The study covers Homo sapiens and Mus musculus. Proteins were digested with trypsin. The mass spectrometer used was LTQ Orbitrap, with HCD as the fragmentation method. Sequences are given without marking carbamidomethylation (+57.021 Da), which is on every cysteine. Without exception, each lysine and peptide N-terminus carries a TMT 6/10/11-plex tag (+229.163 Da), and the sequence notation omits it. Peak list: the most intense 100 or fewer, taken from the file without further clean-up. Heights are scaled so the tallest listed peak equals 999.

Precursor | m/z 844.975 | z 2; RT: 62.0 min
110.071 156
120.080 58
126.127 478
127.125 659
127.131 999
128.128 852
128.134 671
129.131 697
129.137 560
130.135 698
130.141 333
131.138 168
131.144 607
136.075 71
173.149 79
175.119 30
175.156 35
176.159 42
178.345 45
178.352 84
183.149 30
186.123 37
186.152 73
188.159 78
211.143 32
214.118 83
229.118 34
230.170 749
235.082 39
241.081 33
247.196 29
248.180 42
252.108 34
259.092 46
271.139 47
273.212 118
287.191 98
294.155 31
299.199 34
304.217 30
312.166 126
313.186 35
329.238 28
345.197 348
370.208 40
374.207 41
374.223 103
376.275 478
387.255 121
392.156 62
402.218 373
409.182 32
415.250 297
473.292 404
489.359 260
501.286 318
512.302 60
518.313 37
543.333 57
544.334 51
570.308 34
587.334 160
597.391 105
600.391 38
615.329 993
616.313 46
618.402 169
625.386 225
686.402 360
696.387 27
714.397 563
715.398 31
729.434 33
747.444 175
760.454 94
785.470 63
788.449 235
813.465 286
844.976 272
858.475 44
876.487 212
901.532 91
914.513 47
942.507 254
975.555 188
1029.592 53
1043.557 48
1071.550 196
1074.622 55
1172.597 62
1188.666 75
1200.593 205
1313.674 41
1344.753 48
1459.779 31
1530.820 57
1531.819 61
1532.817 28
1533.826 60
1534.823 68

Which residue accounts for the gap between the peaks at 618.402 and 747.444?
The gap is 129.042, which matches glutamate (E), residue mass 129.043.

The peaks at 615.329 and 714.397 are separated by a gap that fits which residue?
The observed gap, 99.068, agrees with the residue mass of valine (V), 99.068.

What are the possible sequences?
DGVNVVEEEIK
P(correct): 99%

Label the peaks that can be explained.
{"126.127": "tag reporter", "127.125": "tag reporter", "127.131": "tag reporter", "128.128": "tag reporter", "128.134": "tag reporter", "129.131": "tag reporter", "129.137": "tag reporter", "130.135": "tag reporter", "130.141": "tag reporter", "131.138": "tag reporter", "131.144": "tag reporter", "186.123": "internal VN-CO", "214.118": "internal VN", "229.118": "internal VE", "230.170": "cleaved tag", "241.081": "internal EE-H2O", "259.092": "internal EE", "271.139": "internal GVN", "313.186": "internal VNV", "345.197": "b1", "370.208": "internal GVNV", "374.223": "a2", "376.275": "y1", "402.218": "b2", "473.292": "a3", "489.359": "y2", "501.286": "b3", "587.334": "a4", "600.391": "y3-H2O", "615.329": "b4", "618.402": "y3", "686.402": "a5", "696.387": "b5-H2O", "714.397": "b5", "715.398": "b5 iso1", "729.434": "y4-H2O", "747.444": "y4", "785.470": "a6", "813.465": "b6", "844.976": "parent++", "858.475": "y5-H2O", "876.487": "y5", "914.513": "a7", "942.507": "b7", "975.555": "y6", "1043.557": "a8", "1071.550": "b8", "1074.622": "y7", "1172.597": "a9", "1188.666": "y8", "1200.593": "b9", "1313.674": "b10", "1344.753": "y10"}

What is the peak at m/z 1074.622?
m/z: 1074.622 | Ion: y7 | Description: the last 7 residues (VVEEEIK), charge 1+

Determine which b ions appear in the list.
b1, b2, b3, b4, b5, b6, b7, b8, b9 and b10.

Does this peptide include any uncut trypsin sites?
It has none.